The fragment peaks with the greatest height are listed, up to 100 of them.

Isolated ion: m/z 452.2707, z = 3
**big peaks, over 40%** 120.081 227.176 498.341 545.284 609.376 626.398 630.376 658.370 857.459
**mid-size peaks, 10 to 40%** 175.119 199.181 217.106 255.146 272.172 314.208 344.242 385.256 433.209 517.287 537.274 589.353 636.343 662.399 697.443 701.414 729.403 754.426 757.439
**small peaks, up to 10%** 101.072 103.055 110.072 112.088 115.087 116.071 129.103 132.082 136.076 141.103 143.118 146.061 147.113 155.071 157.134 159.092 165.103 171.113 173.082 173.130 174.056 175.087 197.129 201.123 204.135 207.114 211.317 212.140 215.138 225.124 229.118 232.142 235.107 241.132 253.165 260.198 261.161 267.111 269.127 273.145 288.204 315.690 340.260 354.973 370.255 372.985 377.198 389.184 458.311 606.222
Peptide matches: {"LRGW[Dioxidation]LAQLLPR": "high"}
Calculated monoisotopic mass: 1353.7881 Da; Neutral mass: 1353.790 Da; Order taken from the database: L1-W4
Labelled peaks: {"101.072": "immonium Q", "112.088": "immonium R-NH3", "159.092": "immonium W", "175.119": "y(1)", "199.181": "int(LL-CO)", "227.176": "int(LL)", "253.165": "b(2)-NH3", "255.146": "y(2)-NH3", "272.172": "y(2)", "273.145": "b(4)^2", "385.256": "y(3)", "389.184": "int(GW[Dioxidation]L)", "498.341": "y(4)", "517.287": "a(4)", "545.284": "b(4)", "609.376": "y(5)-NH3", "626.398": "y(5)", "630.376": "a(5)", "658.370": "b(5)", "697.443": "y(6)", "701.414": "a(6)", "729.403": "b(6)", "857.459": "b(7)"}

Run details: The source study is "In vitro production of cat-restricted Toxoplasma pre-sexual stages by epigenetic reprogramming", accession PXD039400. Organisms in this study: Homo sapiens and Toxoplasma gondii RH. Recorded for this sample: strain: RH AP2XII-1 mAID / AP2XI-2 mAID; material: infected human foreskin fibroblast cells; genotype: AP2XII-1 and AP2XI-2 conditional double knockdown (auxin-inducible degron); treatment: indole-3-acetic acid (AP2 depletion); time: 48 h; medium: DMEM with 10% fetal bovine serum. The peptides come from proteins digested with trypsin. The mass spectrometer used for acquisition was Q Exactive HF.